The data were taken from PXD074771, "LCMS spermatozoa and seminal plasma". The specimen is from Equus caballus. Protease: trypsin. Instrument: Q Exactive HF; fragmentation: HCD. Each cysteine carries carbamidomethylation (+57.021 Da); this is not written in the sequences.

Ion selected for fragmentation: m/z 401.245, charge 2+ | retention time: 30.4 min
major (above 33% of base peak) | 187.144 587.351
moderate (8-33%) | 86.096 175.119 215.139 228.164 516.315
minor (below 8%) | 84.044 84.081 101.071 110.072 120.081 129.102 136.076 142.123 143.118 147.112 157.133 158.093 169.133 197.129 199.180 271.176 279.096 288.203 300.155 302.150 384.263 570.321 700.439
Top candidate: TIADIIR
Match probability: 0.98
Alternative assignments: none close
Modifications: none | Calculated mass: 800.4756 Da | Matched intensity: 86% | Cleavages seen: 5 of 6 | Residues the ladder does not order: D4-I5
Matched peaks: y1 = 175.119, y2 = 288.203, y4 = 516.315, y5 = 587.351, y6 = 700.439, b2 = 215.139, y1-NH3 = 158.093, y2-NH3 = 271.176, y3-NH3 = 384.263, y5-NH3 = 570.321, b2-H2O = 197.129, a2 = 187.144, int IAD = 300.155, Imm-L/I = 86.096